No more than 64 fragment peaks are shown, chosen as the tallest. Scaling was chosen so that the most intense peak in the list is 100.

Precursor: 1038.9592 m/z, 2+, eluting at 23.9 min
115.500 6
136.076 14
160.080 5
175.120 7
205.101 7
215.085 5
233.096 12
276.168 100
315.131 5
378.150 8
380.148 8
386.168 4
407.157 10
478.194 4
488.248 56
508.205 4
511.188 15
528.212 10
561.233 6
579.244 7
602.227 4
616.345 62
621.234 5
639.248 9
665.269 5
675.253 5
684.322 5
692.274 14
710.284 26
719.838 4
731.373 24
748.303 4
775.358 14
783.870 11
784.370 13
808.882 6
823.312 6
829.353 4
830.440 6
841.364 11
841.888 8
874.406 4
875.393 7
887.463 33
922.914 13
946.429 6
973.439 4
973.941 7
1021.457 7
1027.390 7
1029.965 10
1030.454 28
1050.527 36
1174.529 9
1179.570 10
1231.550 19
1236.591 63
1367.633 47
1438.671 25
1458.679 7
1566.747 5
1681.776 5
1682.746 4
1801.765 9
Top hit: MTYDQAMGEYGVDKPDTR [99%]
PTMs: none
Elemental formula: C87H133N23O32S2
Monoisotopic mass: 2075.8928 Da
Mass error: +5.3 ppm
Backbone bonds with an ion: 15 of 17
Stretches of unproven order: Y3-D4, P15-D16
Assignments:
115.500 6 unknown
136.076 14 imm Y
160.080 5 unknown
175.120 7 y1
205.101 7 a2
215.085 5 b2-H2O
233.096 12 b2
276.168 100 y2
315.131 5 int DQA
378.150 8 b3-H2O
380.148 8 int TYD
386.168 4 unknown
407.157 10 int YDQ
478.194 4 int YDQA
488.248 56 y4
508.205 4 int TYDQ
511.188 15 b4
528.212 10 unknown
561.233 6 unknown
579.244 7 unknown
602.227 4 unknown
616.345 62 y5
621.234 5 b5-H2O
639.248 9 b5
665.269 5 unknown
675.253 5 unknown
684.322 5 y12 2+
692.274 14 b6-H2O
710.284 26 b6
719.838 4 y13 2+
731.373 24 y6
748.303 4 unknown
775.358 14 y14-NH3 2+
783.870 11 y14 2+
784.370 13 y14 2+ iso1
808.882 6 unknown
823.312 6 b7-H2O
829.353 4 unknown
830.440 6 y7
841.364 11 unknown
841.888 8 unknown
874.406 4 unknown
875.393 7 unknown
887.463 33 y8
922.914 13 y16 2+
946.429 6 unknown
973.439 4 y17 2+
973.941 7 y17 2+ iso1
1021.457 7 unknown
1027.390 7 b9
1029.965 10 unknown
1030.454 28 precursor-NH3 2+
1050.527 36 y9
1174.529 9 unknown
1179.570 10 y10
1231.550 19 unknown
1236.591 63 y11
1367.633 47 y12
1438.671 25 y13
1458.679 7 unknown
1566.747 5 unknown
1681.776 5 unknown
1682.746 4 unknown
1801.765 9 b16

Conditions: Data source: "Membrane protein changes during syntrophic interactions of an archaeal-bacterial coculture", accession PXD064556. The study covers Nitratidesulfovibrio vulgaris str. Hildenborough and Methanococcus maripaludis S2. Recorded for this sample: material: whole cells; medium: CCMA medium, anaerobic, 37 °C; time: stationary phase. The proteins underwent trypsin digestion. Fragmentation was carried out by HCD, with Orbitrap Exploris 480 as the instrument.